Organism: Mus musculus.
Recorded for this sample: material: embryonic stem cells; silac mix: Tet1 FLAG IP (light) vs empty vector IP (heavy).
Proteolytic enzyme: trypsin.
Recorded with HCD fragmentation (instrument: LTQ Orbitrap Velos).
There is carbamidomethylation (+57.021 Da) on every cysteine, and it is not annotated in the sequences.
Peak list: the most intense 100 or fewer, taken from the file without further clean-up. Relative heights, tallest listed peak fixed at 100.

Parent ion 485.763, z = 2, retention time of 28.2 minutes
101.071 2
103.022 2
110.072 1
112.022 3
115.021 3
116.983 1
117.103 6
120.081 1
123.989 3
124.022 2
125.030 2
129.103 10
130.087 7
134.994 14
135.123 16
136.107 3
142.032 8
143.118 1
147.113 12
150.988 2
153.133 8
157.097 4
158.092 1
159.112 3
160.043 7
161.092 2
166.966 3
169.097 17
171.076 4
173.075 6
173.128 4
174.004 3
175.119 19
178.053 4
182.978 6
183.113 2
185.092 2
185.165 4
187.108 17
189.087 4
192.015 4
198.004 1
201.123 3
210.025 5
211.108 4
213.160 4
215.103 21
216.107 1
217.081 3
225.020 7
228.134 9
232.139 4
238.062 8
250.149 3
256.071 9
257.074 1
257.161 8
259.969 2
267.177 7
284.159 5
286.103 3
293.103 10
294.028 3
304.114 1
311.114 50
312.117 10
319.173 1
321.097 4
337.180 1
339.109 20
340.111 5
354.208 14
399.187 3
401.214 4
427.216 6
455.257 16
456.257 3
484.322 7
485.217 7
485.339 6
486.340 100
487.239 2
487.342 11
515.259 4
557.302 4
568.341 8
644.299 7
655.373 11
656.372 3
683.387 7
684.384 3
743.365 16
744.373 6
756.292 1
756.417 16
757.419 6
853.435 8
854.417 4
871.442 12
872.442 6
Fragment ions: y_1 +K[Label:13C(6)] = 153.133, y_2 +N = 267.177, y_3 +S = 354.208, y_4 +T = 455.257, y_4 2+ = 228.134, y_5 +L = 568.341, y_6 +S = 655.373, y_7 +T = 756.417, y_8 +D = 871.442, b_2 +VD = 215.103, y_1-H2O = 135.123, y_1-NH3 = 136.107, y_2-NH3 = 250.149, y_3-NH3 = 337.180, y_8-H2O = 853.435, y_8-NH3 = 854.417, y_8-H2O 2+ = 427.216, a_2 = 187.108, internal DTS-H2O = 286.103, internal DTS = 304.114, b_2 M+1 = 216.107, y_4 M+1 = 456.257, y_6 M+1 = 656.372, y_7 M+1 = 757.419, y_8 M+1 = 872.442
Ranking:
1. VDTSLTSNK[Label:13C(6)]: 99%
Mods: a heavy SILAC label on K9; Chemical formula: C33[13C]6H69N11O17; Calculated mass: 969.5074 Da; Matched intensity: 28%; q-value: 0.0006; Protein match: Kinesin-like protein KIF20B (Kif20b, Q80WE4); Species: Mus musculus; Precursor neutral mass: 969.511 Da; Residues the ladder does not order: none